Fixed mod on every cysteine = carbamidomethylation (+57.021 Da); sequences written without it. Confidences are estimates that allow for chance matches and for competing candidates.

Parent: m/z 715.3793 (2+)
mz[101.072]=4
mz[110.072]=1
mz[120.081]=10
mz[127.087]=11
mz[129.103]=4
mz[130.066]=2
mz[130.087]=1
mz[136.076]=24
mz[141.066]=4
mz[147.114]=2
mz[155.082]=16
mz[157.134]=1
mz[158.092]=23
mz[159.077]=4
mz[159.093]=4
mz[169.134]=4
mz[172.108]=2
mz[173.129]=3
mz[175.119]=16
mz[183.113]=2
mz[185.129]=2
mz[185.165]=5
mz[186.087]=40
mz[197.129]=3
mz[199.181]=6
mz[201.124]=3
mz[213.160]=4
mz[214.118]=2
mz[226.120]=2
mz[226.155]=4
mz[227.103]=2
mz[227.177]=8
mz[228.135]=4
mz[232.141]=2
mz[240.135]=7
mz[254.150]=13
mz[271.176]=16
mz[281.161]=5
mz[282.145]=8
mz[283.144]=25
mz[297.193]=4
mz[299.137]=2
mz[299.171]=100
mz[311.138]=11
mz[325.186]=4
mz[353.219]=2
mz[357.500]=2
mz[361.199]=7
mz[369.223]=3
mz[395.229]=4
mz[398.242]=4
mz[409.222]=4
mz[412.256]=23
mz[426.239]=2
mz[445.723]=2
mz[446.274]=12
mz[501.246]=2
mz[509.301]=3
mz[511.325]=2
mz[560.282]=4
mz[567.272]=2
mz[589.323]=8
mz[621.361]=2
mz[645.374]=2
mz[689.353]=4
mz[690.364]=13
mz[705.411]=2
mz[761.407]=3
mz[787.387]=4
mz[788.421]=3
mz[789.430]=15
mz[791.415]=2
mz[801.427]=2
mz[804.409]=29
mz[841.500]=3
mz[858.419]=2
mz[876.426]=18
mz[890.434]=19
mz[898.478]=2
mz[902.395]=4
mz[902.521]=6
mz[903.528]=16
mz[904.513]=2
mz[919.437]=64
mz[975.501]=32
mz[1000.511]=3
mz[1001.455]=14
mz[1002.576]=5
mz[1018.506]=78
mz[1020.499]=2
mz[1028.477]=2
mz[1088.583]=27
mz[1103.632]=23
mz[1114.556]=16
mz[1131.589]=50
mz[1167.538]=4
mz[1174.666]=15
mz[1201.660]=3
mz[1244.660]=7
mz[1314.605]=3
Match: NALLVDNTGK[Carbamyl]WR, probability 90%
Modifications: carbamylation on K10
Calculated monoisotopic mass: 1428.7474 Da
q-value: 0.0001
From protein: Glyceraldehyde-3-phosphate dehydrogenase-like protein (gap2, Q02PG5)
Observed mass: 1428.744 Da
Peak identities:
141.066  internal-TG-H2O
157.134  internal-AL-CO
158.092  a2
159.077  internal-TG
159.093  Imm-W
175.119  y1
185.129  internal-AL
185.165  internal-LV-CO
186.087  b2
199.181  internal-LL-CO
213.160  internal-LV
227.177  internal-LL
271.176  a3
281.161  b3-H2O
282.145  b3-NH3
299.171  b3
361.199  y2
395.229  b4-NH3
412.256  b4
501.246  y8-NH3++
511.325  b5
589.323  y4
690.364  y5
787.387  y6-NH3
804.409  y6
919.437  y7
1018.506  y8
1114.556  y9-NH3
1131.589  y9
1244.660  y10

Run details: Organism: Pseudomonas aeruginosa BWHPSA046. The sample: strain: PAO1; material: total cell lysate; extract: streptavidin enrichment of desthiobiotin-clicked proteins. Digestion was done with trypsin. Which instrument? Q Exactive Plus. Fragment m/z values are singly charged equivalents where a charge could be assigned, and as recorded otherwise.